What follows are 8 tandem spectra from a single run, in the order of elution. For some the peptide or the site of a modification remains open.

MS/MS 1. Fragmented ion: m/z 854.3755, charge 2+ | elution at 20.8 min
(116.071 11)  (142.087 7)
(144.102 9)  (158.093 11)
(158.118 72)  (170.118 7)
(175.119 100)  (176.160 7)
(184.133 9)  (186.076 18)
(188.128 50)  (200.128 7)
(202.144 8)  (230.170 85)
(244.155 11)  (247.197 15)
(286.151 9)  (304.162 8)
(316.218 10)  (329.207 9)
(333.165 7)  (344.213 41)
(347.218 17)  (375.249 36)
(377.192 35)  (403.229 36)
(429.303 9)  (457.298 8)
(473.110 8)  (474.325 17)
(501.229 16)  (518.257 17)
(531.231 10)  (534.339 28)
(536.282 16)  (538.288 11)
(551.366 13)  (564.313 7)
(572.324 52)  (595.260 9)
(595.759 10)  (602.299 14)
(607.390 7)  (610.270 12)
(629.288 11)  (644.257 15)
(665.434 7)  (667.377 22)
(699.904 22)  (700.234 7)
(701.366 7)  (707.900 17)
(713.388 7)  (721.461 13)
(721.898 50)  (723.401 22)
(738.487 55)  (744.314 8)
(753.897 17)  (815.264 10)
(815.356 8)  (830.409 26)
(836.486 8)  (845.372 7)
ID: [TMT6plex]-NIDEHANEDVER + a calcium ion in place of two protons (+37.947 Da) (site open) (confidence 90%)
Explained peaks:
158.093	y1-NH3
175.119	y1
230.170	intact tag
286.151	y2-H2O
304.162	y2
316.218	a1
344.213	b1
403.229	y3
429.303	a2
457.298	b2
501.229	y4-NH3
518.257	y4
572.324	b3
644.257	b9-H2O²⁺
701.366	b4
845.372	prec-H2O²⁺

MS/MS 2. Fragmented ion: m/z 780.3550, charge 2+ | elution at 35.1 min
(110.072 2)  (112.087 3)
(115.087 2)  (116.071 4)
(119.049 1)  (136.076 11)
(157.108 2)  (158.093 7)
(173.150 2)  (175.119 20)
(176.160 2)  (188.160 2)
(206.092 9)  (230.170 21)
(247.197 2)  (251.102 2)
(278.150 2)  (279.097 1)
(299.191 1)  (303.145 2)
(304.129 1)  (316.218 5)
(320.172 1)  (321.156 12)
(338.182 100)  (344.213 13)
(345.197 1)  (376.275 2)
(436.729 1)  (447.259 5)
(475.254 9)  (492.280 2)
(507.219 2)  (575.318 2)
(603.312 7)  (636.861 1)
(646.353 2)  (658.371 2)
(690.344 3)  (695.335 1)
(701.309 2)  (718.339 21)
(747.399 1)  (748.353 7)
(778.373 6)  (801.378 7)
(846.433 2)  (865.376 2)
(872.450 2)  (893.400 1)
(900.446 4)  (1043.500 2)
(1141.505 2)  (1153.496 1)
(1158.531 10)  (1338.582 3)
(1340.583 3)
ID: [TMT6plex]-NMQDM[Oxidation]VE[Methyl]DYR (confidence 75%); [TMT6plex]-NMQDM[Oxidation]VED[Methyl]YR (confidence 10%)
Explained peaks (top candidate):
112.087	immonium R-NH3
136.076	immonium Y
157.108	y1-H2O
158.093	y1-NH3
175.119	y1
230.170	intact tag
251.102	DY-CO internal
279.097	DY internal
316.218	a1
320.172	y2-H2O
321.156	y2-NH3
338.182	y2
344.213	b1
447.259	a2
475.254	b2
575.318	a3
603.312	b3
690.344	a4
695.335	y5
701.309	b4-NH3
718.339	b4
748.353	prec-CH4SO²⁺
778.373	y6-CH4SO
801.378	b5-CH4SO
865.376	b5
893.400	y7-CH4SO
900.446	b6-CH4SO
1043.500	b7-CH4SO
1158.531	b8-CH4SO

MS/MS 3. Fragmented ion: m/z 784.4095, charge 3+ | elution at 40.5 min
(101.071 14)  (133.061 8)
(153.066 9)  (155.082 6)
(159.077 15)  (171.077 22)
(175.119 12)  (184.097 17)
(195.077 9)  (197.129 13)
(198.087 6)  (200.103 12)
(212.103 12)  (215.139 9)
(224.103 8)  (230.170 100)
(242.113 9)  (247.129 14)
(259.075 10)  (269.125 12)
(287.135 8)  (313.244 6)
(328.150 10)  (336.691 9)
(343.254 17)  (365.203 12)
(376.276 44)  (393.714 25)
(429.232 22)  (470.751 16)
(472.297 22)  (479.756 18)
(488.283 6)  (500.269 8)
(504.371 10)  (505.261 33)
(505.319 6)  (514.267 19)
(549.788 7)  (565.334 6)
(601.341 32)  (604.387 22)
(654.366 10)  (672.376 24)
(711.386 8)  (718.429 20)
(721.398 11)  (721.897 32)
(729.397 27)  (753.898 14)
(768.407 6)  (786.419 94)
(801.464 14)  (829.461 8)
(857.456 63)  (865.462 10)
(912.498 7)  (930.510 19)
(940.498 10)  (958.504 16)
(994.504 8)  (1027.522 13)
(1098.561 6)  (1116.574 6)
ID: [TMT6plex]-LEEAGGATSAQIEM[Oxidation]NK[Succinyl]K[TMT6plex] (confidence 90%)
Explained peaks:
101.071	immonium Q
159.077	SA internal
200.103	AQ internal
230.170	intact tag
269.125	SAQ-H2O internal
287.135	SAQ internal
343.254	b1
376.276	y1
472.297	b2
601.341	b3
604.387	y2
654.366	b4-H2O
672.376	b4
711.386	b5-H2O
718.429	y3
729.397	b5
768.407	b6-H2O
786.419	b6
801.464	y4-CH4SO
829.461	a7
857.456	b7
865.462	y4
930.510	a8
940.498	b8-H2O
958.504	b8
994.504	y5
1027.522	b9-H2O
1098.561	b10-H2O
1116.574	b10

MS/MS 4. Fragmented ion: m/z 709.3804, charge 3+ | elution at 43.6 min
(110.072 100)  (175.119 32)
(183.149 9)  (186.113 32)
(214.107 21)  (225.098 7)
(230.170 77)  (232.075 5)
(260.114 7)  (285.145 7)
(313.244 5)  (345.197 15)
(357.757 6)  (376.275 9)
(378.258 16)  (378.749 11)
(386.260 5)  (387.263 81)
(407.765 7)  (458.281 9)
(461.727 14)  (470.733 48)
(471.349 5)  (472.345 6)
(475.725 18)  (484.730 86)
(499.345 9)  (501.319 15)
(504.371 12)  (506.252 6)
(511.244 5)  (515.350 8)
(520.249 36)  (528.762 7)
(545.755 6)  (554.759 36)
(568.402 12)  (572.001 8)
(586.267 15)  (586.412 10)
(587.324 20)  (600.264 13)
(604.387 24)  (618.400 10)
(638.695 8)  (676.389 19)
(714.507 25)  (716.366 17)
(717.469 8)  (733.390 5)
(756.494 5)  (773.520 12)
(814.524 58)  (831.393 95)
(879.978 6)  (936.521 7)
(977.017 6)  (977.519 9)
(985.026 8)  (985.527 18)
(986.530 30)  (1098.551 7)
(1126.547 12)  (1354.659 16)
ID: [TMT6plex]-DLEEDHAC[Carbamidomethyl]IPIK[Succinyl]K[TMT6plex] (confidence 90%)
Explained peaks:
110.072	immonium H
230.170	intact tag
232.075	AC[Carbamidomethyl] internal
345.197	b1
376.275	y1
407.765	y4²⁺
458.281	b2
475.725	b6-H2O²⁺
484.730	b6²⁺
511.244	b7-H2O²⁺
520.249	b7²⁺
587.324	b3
600.264	b8²⁺
604.387	y2
716.366	b4
717.469	y3
814.524	y4
831.393	b5

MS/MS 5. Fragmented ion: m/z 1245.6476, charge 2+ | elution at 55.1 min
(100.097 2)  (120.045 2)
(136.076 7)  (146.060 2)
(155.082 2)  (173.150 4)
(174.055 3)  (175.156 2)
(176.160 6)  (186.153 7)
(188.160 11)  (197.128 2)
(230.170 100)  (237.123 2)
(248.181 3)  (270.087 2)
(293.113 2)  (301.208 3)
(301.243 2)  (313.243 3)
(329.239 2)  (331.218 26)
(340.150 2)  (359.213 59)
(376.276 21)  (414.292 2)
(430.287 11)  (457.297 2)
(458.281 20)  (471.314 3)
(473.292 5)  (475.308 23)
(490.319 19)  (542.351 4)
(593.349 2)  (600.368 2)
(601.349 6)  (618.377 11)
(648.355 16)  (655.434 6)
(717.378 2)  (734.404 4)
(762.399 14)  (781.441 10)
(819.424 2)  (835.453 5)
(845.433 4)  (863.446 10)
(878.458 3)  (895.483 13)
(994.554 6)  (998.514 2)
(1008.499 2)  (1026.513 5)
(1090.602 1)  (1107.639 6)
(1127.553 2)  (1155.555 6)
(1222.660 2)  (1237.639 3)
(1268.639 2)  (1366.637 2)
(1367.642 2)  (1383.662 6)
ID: [TMT6plex]-EVW[Trp->Kynurenin]NTYELDLVNYQNK[TMT6plex] (confidence 90%)
Explained peaks:
136.076	immonium Y
230.170	intact tag
293.113	YE internal
331.218	a1
359.213	b1
376.276	y1
430.287	a2
458.281	b2
473.292	y2-NH3
490.319	y2
600.368	y3-H2O
601.349	y3-NH3
618.377	y3
648.355	b3
734.404	a4
762.399	b4
781.441	y4
835.453	a5
845.433	b5-H2O
863.446	b5
878.458	y5-NH3
895.483	y5
994.554	y6
998.514	a6
1008.499	b6-H2O
1026.513	b6
1090.602	y7-NH3
1107.639	y7
1127.553	a7
1155.555	b7
1222.660	y8
1268.639	b8
1366.637	b9-NH3
1367.642	b9-NH3 13C
1383.662	b9

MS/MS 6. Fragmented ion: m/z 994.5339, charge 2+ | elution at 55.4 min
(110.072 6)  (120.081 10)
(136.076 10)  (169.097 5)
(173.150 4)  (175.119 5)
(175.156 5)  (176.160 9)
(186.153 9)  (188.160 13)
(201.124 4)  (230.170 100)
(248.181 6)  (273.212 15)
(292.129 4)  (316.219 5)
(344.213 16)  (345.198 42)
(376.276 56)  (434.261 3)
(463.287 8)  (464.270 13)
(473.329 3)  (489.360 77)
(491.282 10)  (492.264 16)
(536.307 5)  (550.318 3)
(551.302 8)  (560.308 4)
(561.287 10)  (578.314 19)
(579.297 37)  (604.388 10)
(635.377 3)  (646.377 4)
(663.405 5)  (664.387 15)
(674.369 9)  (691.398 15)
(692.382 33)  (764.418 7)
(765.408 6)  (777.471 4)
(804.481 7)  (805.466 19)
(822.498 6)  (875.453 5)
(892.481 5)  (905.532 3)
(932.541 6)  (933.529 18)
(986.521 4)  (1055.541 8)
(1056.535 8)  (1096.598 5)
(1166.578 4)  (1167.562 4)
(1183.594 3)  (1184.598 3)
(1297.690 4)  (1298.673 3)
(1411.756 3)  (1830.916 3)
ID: [TMT6plex]-N[Deamidated]FSLLQYQC[Carbamidomethyl]DLK[TMT6plex] (confidence 95%)
Explained peaks:
120.081	immonium F
136.076	immonium Y
201.124	SL internal
230.170	intact tag
292.129	QY internal
345.198	b1
376.276	y1
464.270	a2
489.360	y2
492.264	b2
551.302	a3
561.287	b3-H2O
579.297	b3
604.388	y3
664.387	a4
674.369	b4-H2O
692.382	b4
764.418	y4
777.471	a5
805.466	b5
875.453	y5-NH3
892.481	y5
905.532	a6
933.529	b6
1055.541	y6
1096.598	b7
1166.578	y7-NH3
1183.594	y7
1184.598	y7 13C

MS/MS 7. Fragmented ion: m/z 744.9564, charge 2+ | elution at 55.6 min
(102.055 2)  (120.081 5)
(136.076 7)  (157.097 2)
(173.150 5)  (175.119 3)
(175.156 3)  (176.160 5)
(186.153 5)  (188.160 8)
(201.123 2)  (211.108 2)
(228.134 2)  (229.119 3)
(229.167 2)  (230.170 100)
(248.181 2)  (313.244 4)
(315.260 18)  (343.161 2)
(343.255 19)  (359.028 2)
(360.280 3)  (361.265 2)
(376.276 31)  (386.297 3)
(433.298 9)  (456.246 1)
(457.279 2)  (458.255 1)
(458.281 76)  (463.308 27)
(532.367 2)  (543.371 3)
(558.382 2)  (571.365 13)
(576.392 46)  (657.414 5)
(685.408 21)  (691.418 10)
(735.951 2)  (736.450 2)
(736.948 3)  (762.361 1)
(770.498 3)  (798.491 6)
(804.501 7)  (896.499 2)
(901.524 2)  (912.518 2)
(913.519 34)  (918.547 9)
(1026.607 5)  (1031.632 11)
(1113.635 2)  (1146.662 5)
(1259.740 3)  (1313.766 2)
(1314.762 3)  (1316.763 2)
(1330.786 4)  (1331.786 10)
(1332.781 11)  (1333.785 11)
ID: [TMT6plex]-LDLNLDLSK[TMT6plex] (confidence 99%)
Explained peaks:
201.123	LS internal
228.134	LN internal
229.119	DL internal
230.170	intact tag
315.260	a1
343.161	DLN internal
343.255	b1
376.276	y1
456.246	DLNL internal
458.281	b2
463.308	y2
543.371	a3
558.382	y3-H2O
571.365	b3
576.392	y3
657.414	a4
685.408	b4
691.418	y4
735.951	prec-H2O²⁺
736.450	prec-H2O²⁺ 13C
736.948	prec-H2O²⁺ 13C2
770.498	a5
798.491	b5
804.501	y5
896.499	b6-NH3
901.524	y6-NH3
913.519	b6
918.547	y6
1026.607	b7
1031.632	y7
1113.635	b8
1146.662	y8

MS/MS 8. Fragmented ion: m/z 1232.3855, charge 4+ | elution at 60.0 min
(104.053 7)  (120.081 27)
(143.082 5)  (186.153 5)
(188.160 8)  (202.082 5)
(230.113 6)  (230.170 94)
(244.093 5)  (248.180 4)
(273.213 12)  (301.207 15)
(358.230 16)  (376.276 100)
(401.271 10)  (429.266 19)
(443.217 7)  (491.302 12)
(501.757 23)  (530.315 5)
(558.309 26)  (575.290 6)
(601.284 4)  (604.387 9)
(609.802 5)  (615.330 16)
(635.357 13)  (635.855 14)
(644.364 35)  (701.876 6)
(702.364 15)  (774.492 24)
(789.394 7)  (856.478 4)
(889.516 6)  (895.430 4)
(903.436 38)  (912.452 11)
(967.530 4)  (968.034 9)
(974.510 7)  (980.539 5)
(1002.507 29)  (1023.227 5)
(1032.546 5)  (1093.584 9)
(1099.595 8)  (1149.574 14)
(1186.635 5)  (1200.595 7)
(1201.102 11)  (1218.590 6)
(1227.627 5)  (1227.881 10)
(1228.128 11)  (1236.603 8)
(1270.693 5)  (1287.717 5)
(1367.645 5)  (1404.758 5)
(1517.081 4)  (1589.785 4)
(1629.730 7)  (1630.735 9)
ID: [TMT6plex]-AGAEGSSNVFSMFDQTQIQEFK[TMT6plex]EAFTVIDQNRDGIIDK[TMT6plex] with an M+3 precursor (confidence 95%)
Explained peaks:
104.053	immonium M
120.081	immonium F
202.082	SN internal
230.113	QT internal
230.170	intact tag
244.093	DQ internal
273.213	a1
301.207	b1
358.230	b2
376.276	y1
401.271	a3
429.266	b3
491.302	y2
530.315	a4
558.309	b4
604.387	y3
615.330	b5
635.357	y9-H2O²⁺
635.855	y9-NH3²⁺
644.364	y9²⁺
701.876	y10²⁺
702.364	b6
774.492	y5
789.394	b7
856.478	y18³⁺
889.516	y6
903.436	b8
967.530	y15²⁺
968.034	y15²⁺ 13C
974.510	a9
1002.507	b9
1149.574	b10
1218.590	b11-H2O
1236.603	b11
1270.693	y9-NH3
1287.717	y9
1367.645	b12
1629.730	b14
1630.735	b14 13C

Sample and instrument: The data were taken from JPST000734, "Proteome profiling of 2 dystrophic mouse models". Source organism: Mus musculus. Digestion protease: trypsin. The instrument in this experiment was Q Exactive; ions were fragmented by HCD.